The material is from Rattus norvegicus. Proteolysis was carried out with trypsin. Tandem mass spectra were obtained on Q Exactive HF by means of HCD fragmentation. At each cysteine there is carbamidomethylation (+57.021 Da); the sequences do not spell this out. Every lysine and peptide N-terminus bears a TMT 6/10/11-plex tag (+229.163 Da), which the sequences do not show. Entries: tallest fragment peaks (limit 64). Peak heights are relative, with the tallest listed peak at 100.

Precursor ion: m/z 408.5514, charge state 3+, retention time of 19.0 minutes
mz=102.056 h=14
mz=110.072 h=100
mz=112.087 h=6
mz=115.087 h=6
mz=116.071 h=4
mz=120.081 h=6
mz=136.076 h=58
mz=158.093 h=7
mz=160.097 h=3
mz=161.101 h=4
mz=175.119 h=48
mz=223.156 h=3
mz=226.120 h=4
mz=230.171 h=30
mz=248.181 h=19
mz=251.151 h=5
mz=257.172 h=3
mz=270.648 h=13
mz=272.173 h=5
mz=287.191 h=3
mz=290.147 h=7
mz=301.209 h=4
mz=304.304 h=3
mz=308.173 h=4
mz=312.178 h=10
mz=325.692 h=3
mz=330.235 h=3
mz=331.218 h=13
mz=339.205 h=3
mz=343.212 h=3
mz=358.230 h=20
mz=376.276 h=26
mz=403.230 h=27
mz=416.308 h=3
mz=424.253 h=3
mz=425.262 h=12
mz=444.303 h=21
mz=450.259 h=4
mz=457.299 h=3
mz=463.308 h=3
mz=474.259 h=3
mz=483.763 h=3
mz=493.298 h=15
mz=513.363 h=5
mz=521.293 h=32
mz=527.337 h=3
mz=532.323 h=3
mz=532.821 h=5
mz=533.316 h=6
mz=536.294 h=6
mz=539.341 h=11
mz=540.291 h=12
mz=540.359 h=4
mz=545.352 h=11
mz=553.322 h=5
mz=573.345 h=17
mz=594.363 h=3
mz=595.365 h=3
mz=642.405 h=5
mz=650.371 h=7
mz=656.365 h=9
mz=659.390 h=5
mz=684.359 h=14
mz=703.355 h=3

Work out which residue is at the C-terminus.
R, that is, arginine.

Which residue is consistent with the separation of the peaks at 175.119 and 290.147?
Measured gap 115.028 versus residue mass 115.027: a match to aspartate (D).

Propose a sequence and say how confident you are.
AGYYHLDR 0.99

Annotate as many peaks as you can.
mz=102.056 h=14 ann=unknown
mz=110.072 h=100 ann=imm H
mz=112.087 h=6 ann=imm R-NH3
mz=115.087 h=6 ann=unknown
mz=116.071 h=4 ann=unknown
mz=120.081 h=6 ann=unknown
mz=136.076 h=58 ann=imm Y
mz=158.093 h=7 ann=y1-NH3
mz=160.097 h=3 ann=unknown
mz=161.101 h=4 ann=unknown
mz=175.119 h=48 ann=y1
mz=223.156 h=3 ann=internal-HL-CO
mz=226.120 h=4 ann=unknown
mz=230.171 h=30 ann=whole tag
mz=248.181 h=19 ann=unknown
mz=251.151 h=5 ann=internal-HL
mz=257.172 h=3 ann=unknown
mz=270.648 h=13 ann=y4^2+
mz=272.173 h=5 ann=unknown
mz=287.191 h=3 ann=unknown
mz=290.147 h=7 ann=y2
mz=301.209 h=4 ann=b1
mz=304.304 h=3 ann=unknown
mz=308.173 h=4 ann=unknown
mz=312.178 h=10 ann=unknown
mz=325.692 h=3 ann=unknown
mz=330.235 h=3 ann=a2
mz=331.218 h=13 ann=unknown
mz=339.205 h=3 ann=unknown
mz=343.212 h=3 ann=unknown
mz=358.230 h=20 ann=b2
mz=376.276 h=26 ann=unknown
mz=403.230 h=27 ann=y3
mz=416.308 h=3 ann=unknown
mz=424.253 h=3 ann=unknown
mz=425.262 h=12 ann=unknown
mz=444.303 h=21 ann=unknown
mz=450.259 h=4 ann=unknown
mz=457.299 h=3 ann=unknown
mz=463.308 h=3 ann=unknown
mz=474.259 h=3 ann=unknown
mz=483.763 h=3 ann=unknown
mz=493.298 h=15 ann=a3
mz=513.363 h=5 ann=unknown
mz=521.293 h=32 ann=b3
mz=527.337 h=3 ann=unknown
mz=532.323 h=3 ann=unknown
mz=532.821 h=5 ann=unknown
mz=533.316 h=6 ann=unknown
mz=536.294 h=6 ann=unknown
mz=539.341 h=11 ann=unknown
mz=540.291 h=12 ann=y4
mz=540.359 h=4 ann=unknown
mz=545.352 h=11 ann=unknown
mz=553.322 h=5 ann=unknown
mz=573.345 h=17 ann=unknown
mz=594.363 h=3 ann=unknown
mz=595.365 h=3 ann=unknown
mz=642.405 h=5 ann=unknown
mz=650.371 h=7 ann=unknown
mz=656.365 h=9 ann=a4
mz=659.390 h=5 ann=unknown
mz=684.359 h=14 ann=b4
mz=703.355 h=3 ann=y5
Probably co-isolated: TIEPQIHR, charge 3, m/z 408.24; its peaks: y2 312.18; y3 425.26; b2 444.30; y4 553.32; b3 573.35; y5 650.37